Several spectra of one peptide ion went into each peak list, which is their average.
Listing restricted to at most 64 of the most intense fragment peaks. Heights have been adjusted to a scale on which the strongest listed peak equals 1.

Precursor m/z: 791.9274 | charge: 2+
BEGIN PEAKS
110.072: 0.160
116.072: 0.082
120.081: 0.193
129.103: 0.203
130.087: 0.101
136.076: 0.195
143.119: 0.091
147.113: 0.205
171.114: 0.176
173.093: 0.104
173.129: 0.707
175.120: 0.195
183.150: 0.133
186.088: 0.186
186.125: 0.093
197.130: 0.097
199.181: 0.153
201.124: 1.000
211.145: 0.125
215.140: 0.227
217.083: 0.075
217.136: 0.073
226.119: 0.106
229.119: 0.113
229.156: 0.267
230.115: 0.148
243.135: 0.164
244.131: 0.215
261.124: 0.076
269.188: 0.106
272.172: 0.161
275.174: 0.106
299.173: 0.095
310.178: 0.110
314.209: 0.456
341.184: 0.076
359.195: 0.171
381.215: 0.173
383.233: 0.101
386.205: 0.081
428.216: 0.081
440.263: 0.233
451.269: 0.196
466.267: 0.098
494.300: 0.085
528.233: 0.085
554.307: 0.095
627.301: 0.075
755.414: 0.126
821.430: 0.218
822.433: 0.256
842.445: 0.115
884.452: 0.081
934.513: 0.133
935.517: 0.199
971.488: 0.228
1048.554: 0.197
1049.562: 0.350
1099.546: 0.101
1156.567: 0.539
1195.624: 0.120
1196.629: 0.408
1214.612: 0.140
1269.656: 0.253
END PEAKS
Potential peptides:
1. SLILGQSENFIAYK - 0.99
Chemical formula: C73H115N17O22 | Intensity explained: 42% | Source protein: Nucleoside permease NupC (nupC, P0AFF2) | Position in protein: 142-155 | Organism: Escherichia coli | Order taken from the database: S1-L2, N9-F10
Peak assignments: y_1 (147.113), y_2 (310.178), y_3 (381.215), y_4 (494.300), y_6 (755.414), y_7 (884.452), y_8 (971.488), y_9 (1099.546), y_10 (1156.567), y_11 (1269.656), b_2 (201.124), b_3 (314.209), y_1-18 (129.103), y_1-17 (130.087), a_2 (173.129), internal-LGQ (299.173), internal-LGQS (386.205), immonium F (120.081), immonium Y (136.076)

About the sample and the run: Sampled organism(s): Escherichia coli. Method used for fragmentation: HCD.